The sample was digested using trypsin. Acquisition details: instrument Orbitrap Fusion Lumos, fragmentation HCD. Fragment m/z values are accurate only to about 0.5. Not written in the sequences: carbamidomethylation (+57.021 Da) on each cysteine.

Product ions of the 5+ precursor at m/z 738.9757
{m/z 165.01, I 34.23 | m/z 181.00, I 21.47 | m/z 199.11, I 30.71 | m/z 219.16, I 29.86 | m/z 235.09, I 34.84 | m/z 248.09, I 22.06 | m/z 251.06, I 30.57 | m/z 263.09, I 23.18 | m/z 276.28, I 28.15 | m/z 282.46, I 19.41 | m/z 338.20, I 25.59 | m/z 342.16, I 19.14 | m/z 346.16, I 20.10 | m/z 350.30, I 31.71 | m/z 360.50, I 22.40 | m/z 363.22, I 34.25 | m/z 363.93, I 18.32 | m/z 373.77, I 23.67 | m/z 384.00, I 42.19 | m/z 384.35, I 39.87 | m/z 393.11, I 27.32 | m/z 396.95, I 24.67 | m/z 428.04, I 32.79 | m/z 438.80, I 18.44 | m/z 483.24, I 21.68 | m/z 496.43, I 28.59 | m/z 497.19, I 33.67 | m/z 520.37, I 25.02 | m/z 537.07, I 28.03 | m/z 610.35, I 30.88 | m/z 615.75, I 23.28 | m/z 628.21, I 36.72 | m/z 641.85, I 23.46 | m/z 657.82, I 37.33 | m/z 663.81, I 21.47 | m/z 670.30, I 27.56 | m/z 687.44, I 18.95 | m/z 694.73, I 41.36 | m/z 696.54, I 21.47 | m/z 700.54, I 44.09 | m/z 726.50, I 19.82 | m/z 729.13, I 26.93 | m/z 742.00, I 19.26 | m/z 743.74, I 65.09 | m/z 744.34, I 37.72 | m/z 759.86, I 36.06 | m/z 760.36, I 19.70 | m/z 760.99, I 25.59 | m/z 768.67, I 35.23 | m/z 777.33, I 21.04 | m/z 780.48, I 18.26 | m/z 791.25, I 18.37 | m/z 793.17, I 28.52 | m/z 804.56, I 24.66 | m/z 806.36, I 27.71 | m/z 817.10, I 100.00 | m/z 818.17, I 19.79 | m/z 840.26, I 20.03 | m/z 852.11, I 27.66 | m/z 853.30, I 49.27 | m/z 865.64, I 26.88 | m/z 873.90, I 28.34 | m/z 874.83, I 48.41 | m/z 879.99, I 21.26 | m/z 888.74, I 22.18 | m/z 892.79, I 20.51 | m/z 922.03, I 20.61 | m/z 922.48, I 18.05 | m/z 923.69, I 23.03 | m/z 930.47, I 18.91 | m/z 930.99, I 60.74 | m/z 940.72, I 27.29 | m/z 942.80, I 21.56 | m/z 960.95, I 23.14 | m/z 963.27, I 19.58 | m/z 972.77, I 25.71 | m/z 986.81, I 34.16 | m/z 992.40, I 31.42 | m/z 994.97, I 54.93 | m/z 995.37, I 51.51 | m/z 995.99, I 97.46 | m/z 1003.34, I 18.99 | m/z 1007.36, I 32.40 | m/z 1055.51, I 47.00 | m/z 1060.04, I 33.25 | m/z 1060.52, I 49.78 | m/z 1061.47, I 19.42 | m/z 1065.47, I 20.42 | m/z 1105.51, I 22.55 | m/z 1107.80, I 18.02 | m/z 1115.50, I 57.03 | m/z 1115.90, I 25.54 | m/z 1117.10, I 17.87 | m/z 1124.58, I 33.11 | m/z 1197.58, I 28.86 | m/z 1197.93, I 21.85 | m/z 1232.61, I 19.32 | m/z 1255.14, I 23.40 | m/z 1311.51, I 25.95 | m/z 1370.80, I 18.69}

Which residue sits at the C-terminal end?
R, that is, arginine.

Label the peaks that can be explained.
- y_12++, 759.86
- y_15++, 930.99
- y_16++, 994.97
- y_16+++, 663.81
- y_17++, 1060.04
- y_19++, 1197.58
- b_3, 384.00
- b_4, 497.19
- b_5, 610.35
- b_6++, 363.22
- b_7, 853.30
- b_9, 1055.51
- b_14++, 852.11
- y_11-NH3, 1370.80
- a_2, 219.16
- b_16++ or y_8, 972.77

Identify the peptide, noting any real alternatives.
FVHLLDQSDQDFQEELDLMKMREEVITLIR (prob. 0.98)